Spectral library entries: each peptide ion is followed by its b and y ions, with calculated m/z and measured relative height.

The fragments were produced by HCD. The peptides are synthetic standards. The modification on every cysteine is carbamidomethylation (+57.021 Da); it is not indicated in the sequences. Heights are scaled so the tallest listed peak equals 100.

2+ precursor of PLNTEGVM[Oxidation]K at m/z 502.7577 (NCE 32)
147.113	46	y1+
211.144	93	b2+
294.148	48	y2+
325.187	94	b3+
426.235	45	b4+
450.238	26	y4+
555.277	54	b5+
579.281	21	y5+
612.299	53	b6+
680.328	19	y6+
711.367	66	b7+
794.371	100	y7+
907.455	45	y8+

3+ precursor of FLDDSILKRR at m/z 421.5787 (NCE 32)
175.119	45	y1+
261.160	5	b2+
286.703	2	y4++
331.220	3	y2+
386.761	52	y6++
444.275	39	y7++
501.788	100	y8++
558.330	64	y9++
572.399	4	y4+

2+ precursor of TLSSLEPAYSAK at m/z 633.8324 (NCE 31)
147.113	13	y1+
215.139	57	b2+
218.150	3	y2+
302.171	9	b3+
305.182	10	y3+
318.671	2	y6++
389.203	5	b4+
468.245	10	y4+
502.287	2	b5+
539.282	3	y5+
631.330	1	b6+
636.335	83	y6+
765.378	28	y7+
878.462	18	y8+
965.494	23	y9+
1052.526	100	y10+

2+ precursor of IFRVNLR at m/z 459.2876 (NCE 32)
175.119	100	y1+
261.160	9	b2+
329.211	18	y5++
402.246	9	y3+
402.746	18	y6++
417.261	18	b3+
501.314	36	y4+
630.372	36	b5+
743.456	27	b6+

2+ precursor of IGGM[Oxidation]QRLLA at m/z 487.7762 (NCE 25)
171.113	23	b2+
203.139	27	y2+
228.134	5	b3+
316.223	2	y3+
330.168	11	b6++
374.213	3	y6++
375.170	8	b4+
386.710	93	b7++
402.723	14	y7++
431.234	16	y8++
443.252	100	b8++
472.324	10	y4+
503.228	2	b5+
600.383	13	y5+
659.329	14	b6+
747.418	6	y6+
772.413	51	b7+
804.440	26	y7+
861.461	98	y8+
885.497	4	b8+

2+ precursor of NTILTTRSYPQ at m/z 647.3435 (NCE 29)
147.076	47	y1+
216.098	27	b2+
244.129	100	y2+
329.182	18	b3+
407.193	3	y3+
442.266	4	b4+
590.322	2	y10++
650.326	3	y5+
751.373	8	y6+
852.421	37	y7+
887.495	7	b8+
965.505	69	y8+
1050.558	54	b9+
1078.589	23	y9+
1147.611	3	b10+

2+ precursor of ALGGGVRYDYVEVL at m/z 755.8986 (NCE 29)
132.102	14	y1+
185.128	13	b2+
231.170	29	y2+
242.150	3	b3+
299.171	2	b4+
360.213	3	y3+
445.230	4	b9++
455.261	3	b6+
526.762	14	b10++
576.296	9	b11++
611.362	3	b7+
640.817	11	b12++
690.351	1	b13++
774.426	1	b8+
889.453	17	b9+
1052.516	37	b10+
1056.536	2	y8+
1151.584	36	b11+
1280.627	100	b12+
1326.669	8	y12+
1379.695	6	b13+